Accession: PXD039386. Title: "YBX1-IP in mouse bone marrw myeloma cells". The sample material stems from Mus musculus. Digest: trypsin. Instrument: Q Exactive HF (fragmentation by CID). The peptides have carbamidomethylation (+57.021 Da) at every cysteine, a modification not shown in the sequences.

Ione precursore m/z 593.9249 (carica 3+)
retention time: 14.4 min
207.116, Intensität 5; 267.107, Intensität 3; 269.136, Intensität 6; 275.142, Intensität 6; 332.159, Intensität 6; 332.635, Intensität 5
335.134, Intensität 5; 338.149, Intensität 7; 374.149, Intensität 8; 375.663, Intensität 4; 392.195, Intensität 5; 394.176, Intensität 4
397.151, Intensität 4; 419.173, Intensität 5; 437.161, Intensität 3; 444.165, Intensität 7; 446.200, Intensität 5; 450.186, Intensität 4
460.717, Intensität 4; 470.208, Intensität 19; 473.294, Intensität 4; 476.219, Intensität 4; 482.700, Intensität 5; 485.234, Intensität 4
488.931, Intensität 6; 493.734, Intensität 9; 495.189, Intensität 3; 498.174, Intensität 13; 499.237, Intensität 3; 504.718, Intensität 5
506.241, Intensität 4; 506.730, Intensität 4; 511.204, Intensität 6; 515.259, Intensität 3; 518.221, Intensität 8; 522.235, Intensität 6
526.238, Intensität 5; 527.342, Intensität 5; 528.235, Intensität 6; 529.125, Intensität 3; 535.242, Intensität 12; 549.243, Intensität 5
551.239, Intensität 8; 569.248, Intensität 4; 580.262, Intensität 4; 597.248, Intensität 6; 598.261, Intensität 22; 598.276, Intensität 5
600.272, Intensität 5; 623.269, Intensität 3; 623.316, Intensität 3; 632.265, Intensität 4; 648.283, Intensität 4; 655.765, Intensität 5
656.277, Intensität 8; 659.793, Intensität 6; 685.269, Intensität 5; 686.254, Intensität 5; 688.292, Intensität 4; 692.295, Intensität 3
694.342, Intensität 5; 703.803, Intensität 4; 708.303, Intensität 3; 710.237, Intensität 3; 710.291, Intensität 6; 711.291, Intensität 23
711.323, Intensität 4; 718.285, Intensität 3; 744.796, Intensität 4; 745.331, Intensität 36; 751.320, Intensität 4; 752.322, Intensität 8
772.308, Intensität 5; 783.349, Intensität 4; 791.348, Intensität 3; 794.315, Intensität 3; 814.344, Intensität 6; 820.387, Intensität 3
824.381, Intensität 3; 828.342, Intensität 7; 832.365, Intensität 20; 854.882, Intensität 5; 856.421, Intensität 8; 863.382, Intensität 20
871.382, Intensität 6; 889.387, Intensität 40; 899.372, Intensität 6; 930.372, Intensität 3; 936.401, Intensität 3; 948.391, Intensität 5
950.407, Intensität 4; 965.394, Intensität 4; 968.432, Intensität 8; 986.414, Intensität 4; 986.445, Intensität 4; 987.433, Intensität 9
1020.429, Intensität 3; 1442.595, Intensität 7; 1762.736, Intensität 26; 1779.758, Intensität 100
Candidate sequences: {"AEHCVNT[-18.0106]PGSFQCYK": 0.85, "something unlisted": 0.15}
PTMs: dehydration on T7
Elemental formula: C76H110N22O24S2
Monoisotopic mass: 1778.7505 Da
Precursor error: +1.3 ppm
Intensity explained: 49%
Cleavages seen: 10 of 14
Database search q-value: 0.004
Source protein: Fibulin-2 (Fbln2, P37889)
Protein positions: 770-784
Explained peaks:
ion	m/z
y3	470.21
y4	598.26
y5	745.33
y6	832.37
y7	889.39
y8	986.45
y9^2	535.24
y12	1442.60
b3	338.15
b4	498.17
b5	597.25
b6	711.29
b7	794.32
b8^2	446.20
b9	948.39
b10^2	518.22
y6-H2O	814.34
y7-H2O	871.38
y8-H2O	968.43
y9-H2O^2	526.24
b9-H2O	930.37
a5	569.25
precursor	1779.76
internal CVN	374.15
internal HCVN	511.20